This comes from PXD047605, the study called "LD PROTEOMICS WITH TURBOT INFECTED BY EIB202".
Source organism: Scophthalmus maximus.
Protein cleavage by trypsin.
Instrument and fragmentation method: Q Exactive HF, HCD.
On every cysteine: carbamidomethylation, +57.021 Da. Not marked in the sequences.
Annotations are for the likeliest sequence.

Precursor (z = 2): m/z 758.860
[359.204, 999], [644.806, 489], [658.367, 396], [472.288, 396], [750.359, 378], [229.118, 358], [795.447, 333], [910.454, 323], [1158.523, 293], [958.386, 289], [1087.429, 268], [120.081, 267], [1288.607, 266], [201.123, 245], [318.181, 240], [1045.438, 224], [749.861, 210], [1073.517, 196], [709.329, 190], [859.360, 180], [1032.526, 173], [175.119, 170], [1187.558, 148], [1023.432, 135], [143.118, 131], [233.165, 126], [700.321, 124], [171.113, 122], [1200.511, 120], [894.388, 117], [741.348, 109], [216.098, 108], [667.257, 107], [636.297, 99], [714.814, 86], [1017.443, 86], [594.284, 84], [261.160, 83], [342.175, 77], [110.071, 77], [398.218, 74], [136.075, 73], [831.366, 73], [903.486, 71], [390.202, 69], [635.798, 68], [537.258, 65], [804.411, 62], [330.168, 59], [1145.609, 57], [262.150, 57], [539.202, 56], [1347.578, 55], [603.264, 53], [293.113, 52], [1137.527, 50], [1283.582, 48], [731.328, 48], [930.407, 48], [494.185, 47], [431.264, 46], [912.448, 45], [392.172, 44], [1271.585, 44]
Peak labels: {"y1": 175.119, "y2": 262.150, "y3": 359.204, "y4": 472.288, "y5": 658.367, "y6(2+)": 398.218, "y7": 910.454, "y8": 1073.517, "y8(2+)": 537.258, "y9": 1187.558, "y9(2+)": 594.284, "y10": 1288.607, "y10(2+)": 644.806, "y11(2+)": 709.329, "b2": 229.118, "b3": 330.168, "b7": 859.360, "b8": 1045.438, "b9": 1158.523, "y3-17": 342.175, "y10-17": 1271.585, "y10-18(2+)": 635.798, "y10-17(2+)": 636.297, "y11-18(2+)": 700.321, "a2": 201.123, "a7": 831.366, "a8": 1017.443, "prec-18(2+)": 749.861, "TN internal": 216.098, "TNYD internal": 494.185, "H immonium": 110.071, "Y immonium": 136.075, "prec-18(2+) M+1": 750.359}
Rank 1: VETNYDHWLPSR 99%
Monoisotopic mass: 1515.7106 Da
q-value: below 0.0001
Observed mass: 1515.705 Da
Another precursor seems to contribute: AVFLEYQQM[+15.9949]CGR [z=2] - b2 171.113, b3 318.181, y3 392.172, b4 431.264, y7 958.386, y8 1087.429, y9 1200.511, y10 1347.578